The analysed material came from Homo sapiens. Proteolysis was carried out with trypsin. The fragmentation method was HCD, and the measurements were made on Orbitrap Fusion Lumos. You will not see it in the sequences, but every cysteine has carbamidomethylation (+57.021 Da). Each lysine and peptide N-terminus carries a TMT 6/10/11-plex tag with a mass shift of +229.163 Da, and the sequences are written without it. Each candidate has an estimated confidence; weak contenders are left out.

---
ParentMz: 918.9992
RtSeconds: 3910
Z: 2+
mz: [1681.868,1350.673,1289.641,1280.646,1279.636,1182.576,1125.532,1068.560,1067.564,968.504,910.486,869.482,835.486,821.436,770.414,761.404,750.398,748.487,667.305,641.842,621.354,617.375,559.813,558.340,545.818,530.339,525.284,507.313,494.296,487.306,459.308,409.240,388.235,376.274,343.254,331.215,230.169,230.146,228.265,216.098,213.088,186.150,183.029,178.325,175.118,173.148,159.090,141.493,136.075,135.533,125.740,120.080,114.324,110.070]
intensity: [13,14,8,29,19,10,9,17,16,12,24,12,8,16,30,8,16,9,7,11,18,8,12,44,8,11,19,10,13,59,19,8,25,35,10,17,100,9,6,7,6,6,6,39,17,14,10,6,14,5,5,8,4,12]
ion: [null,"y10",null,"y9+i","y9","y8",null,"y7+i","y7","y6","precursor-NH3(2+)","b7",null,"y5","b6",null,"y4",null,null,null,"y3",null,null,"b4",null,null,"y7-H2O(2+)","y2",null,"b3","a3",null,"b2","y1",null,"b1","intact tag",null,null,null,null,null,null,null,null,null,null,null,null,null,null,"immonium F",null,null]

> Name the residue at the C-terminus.
Lysine [K].

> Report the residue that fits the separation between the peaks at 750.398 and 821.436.
Observed 71.038, residue mass 71.037, matched to alanine (A).

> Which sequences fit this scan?
1. TGVAPDVFAENMK, probability 99%